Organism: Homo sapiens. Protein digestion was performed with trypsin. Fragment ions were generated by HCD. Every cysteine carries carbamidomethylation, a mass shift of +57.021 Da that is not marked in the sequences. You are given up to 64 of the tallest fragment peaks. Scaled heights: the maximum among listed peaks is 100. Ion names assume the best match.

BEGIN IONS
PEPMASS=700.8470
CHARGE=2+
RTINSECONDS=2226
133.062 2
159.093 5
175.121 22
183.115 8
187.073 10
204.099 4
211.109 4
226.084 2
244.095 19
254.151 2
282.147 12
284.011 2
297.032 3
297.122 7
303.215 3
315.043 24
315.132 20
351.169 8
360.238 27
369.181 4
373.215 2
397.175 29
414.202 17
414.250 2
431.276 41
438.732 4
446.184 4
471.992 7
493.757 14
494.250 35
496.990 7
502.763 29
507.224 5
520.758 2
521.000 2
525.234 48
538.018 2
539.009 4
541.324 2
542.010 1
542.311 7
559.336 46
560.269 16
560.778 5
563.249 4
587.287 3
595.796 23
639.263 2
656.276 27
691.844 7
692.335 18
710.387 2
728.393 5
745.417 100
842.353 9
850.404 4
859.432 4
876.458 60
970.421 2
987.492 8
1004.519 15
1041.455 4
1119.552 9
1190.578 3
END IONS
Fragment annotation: 175.121 -> y1 +R | 303.215 -> y2 +K | 360.238 -> y3 +G | 431.276 -> y4 +A | 559.336 -> y5 +Q | 745.417 -> y6 +W | 373.215 -> y6++ | 876.458 -> y7 +M | 438.732 -> y7++ | 1004.519 -> y8 +Q | 502.763 -> y8++ | 1119.552 -> y9 +D | 1190.578 -> y10 +A | 595.796 -> y10++ | 211.109 -> b2 +(pyro)-QV | 282.147 -> b3 +A | 397.175 -> b4 +D | 525.234 -> b5 +Q | 656.276 -> b6 +M | 842.353 -> b7 +W | 970.421 -> b8 +Q | 1041.455 -> b9 +A | 414.250 -> y4-NH3 | 542.311 -> y5-NH3 | 728.393 -> y6-NH3 | 859.432 -> y7-NH3 | 987.492 -> y8-NH3 | 494.250 -> y8-NH3++ | 587.287 -> y10-NH3++ | 507.224 -> b5-H2O | 183.115 -> a2 | 254.151 -> a3 | 369.181 -> a4 | 691.844 -> parent-H2O++ | 692.335 -> parent-NH3++ | 187.073 -> int AD | 244.095 -> int DQ | 315.132 -> int ADQ | 414.202 -> int VADQ | 159.093 -> immonium W
Suggested sequence: (pyro)-QVADQMWQAGKR - firm, 99%
PTMs: cyclisation to pyroglutamate on the N-terminus | Monoisotopic mass: 1399.6667 Da | Precursor mass error: +9.1 ppm | Intensity explained: 85% | Protein: Protein YIPF3 (YIPF3, Q9GZM5) | Position in protein: 92-103 | Organism: Homo sapiens | Stretches of unproven order: Q1-V2